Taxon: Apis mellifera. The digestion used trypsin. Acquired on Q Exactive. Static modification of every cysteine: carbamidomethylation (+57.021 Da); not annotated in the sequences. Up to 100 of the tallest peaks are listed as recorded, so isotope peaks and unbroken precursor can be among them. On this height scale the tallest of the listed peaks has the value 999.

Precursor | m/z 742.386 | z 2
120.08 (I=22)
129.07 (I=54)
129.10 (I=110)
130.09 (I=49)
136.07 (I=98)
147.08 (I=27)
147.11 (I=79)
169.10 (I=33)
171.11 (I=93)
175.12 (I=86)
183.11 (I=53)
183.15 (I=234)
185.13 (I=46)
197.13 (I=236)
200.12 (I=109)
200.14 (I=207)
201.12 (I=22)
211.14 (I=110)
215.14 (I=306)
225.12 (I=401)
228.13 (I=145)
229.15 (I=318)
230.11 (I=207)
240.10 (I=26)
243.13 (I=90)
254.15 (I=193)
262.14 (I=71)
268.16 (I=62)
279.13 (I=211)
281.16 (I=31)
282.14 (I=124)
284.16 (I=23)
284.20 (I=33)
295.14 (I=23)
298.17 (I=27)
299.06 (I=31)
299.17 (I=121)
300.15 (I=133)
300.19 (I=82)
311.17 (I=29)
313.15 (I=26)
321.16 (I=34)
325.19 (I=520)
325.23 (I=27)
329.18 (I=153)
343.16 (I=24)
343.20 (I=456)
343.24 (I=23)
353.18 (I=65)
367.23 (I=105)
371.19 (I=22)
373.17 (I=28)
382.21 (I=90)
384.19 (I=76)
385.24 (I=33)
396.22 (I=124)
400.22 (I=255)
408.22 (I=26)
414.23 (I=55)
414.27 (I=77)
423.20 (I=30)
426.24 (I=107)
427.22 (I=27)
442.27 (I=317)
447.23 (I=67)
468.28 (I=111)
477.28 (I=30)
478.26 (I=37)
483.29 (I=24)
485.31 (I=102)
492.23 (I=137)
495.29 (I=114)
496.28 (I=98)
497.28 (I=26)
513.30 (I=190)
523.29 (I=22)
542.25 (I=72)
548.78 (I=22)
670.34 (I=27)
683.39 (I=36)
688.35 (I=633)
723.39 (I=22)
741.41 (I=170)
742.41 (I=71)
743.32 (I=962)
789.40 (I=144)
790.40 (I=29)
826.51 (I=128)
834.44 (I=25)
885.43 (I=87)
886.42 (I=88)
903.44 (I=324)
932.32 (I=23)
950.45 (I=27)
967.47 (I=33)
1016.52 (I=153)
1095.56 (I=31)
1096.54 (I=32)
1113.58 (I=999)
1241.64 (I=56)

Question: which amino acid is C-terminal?
Lysine, i.e. K.

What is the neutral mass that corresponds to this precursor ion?
The m/z less the proton mass (1.00728), all multiplied by 2, is 1482.757 Da.

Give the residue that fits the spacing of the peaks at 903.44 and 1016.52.
Taking the difference yields 113.08, in agreement with leucine or isoleucine (L/I), residue mass 113.08.

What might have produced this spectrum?
ELGAPLNTPVTEDK - 99%

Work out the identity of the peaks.
  129.10 y1-18
  130.09 y1-17
  147.11 y1
  215.14 a2
  225.12 b2-18
  243.13 b2
  262.14 y2
  282.14 b3-18
  295.14 internal-NTP-18
  298.17 internal-TPV
  300.15 b3
  311.17 internal-LNT-18
  313.15 internal-NTP
  325.19 internal-PLN
  329.18 internal-LNT
  343.20 a4
  353.18 b4-18
  371.19 b4
  373.17 y3-18
  396.22 internal-APLN
  426.24 internal-PLNT
  427.22 internal-PVTE
  492.23 y4
  542.25 internal-PVTED
  548.78 y10-17^2+
  670.34 y6-18
  688.35 y6
  789.40 y7
  885.43 y8-18
  886.42 y8-17
  903.44 y8
  1016.52 y9
  1095.56 y10-18
  1096.54 y10-17
  1113.58 y10
  1241.64 y12

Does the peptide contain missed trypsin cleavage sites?
There are none.

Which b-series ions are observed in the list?
b2, b3 and b4.